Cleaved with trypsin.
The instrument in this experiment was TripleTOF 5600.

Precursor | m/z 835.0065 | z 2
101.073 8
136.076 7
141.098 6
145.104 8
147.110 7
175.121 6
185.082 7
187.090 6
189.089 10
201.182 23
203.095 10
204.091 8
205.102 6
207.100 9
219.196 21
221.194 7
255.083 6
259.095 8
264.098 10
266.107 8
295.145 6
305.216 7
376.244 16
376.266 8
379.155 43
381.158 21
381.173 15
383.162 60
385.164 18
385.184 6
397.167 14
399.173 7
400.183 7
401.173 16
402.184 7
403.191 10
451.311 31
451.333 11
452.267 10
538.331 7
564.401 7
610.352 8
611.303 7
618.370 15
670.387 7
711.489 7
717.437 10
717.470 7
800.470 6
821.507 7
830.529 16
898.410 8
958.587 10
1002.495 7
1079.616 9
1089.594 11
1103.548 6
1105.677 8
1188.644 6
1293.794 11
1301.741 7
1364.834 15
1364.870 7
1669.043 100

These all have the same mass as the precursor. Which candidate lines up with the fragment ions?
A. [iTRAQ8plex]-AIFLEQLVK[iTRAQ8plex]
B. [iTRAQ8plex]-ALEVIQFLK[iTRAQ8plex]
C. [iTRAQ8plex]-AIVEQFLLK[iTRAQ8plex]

Answer: B

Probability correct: 99%
Peak identities: y1 (451.311) | y2 (564.401) | y3 (711.489) | y8 (1293.794) | b1 (376.244) | b3 (618.370) | b4 (717.437) | b5 (830.529) | b6 (958.587) | b7 (1105.677) | y4-H2O (821.507) | precursor (1669.043) | Imm-Q (101.073) | cleaved tag (305.216)